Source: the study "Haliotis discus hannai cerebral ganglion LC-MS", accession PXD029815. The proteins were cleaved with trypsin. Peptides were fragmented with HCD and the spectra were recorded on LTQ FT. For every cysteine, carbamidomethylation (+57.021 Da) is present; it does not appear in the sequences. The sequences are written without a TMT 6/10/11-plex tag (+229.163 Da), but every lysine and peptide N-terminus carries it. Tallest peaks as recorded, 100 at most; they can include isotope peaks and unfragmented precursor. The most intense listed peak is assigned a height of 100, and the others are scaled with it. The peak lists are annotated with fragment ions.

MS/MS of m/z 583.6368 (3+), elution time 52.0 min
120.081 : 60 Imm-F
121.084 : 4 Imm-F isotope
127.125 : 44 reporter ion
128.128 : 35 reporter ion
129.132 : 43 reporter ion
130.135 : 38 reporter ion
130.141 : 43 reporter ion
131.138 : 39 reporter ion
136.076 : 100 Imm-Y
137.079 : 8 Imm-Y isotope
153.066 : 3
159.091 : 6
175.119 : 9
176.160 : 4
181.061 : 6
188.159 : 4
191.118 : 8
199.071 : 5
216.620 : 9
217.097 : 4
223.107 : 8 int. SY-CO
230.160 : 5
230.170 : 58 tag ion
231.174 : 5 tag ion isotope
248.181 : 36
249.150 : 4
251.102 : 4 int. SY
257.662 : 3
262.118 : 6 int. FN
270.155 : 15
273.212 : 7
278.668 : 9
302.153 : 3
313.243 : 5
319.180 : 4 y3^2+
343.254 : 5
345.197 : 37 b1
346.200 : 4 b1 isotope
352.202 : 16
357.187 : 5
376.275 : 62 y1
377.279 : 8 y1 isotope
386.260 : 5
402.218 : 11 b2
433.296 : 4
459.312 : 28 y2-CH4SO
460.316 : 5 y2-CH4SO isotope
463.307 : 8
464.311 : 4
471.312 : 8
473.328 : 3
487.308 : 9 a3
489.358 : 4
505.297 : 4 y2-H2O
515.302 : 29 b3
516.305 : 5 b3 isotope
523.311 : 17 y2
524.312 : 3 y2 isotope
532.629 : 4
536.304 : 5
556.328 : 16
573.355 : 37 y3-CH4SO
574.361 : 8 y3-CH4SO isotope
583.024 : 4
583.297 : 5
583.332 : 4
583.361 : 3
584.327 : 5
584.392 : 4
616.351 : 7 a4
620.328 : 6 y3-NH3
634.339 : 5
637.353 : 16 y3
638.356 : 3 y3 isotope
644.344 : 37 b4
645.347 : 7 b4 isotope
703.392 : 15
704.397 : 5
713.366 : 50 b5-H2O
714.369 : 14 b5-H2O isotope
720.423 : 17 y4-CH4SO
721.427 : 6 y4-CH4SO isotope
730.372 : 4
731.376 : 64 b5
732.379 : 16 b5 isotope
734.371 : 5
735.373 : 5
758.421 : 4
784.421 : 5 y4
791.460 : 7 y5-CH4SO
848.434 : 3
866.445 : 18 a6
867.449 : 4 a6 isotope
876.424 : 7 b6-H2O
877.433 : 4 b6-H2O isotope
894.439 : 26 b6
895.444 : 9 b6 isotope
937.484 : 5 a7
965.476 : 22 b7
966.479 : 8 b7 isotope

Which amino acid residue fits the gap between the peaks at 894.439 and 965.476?
The gap equals 71.037 and corresponds to alanine (A), which has a residue mass of 71.037.

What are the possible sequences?
N[+0.9840]GLESYAFNM[+15.9949]K, firm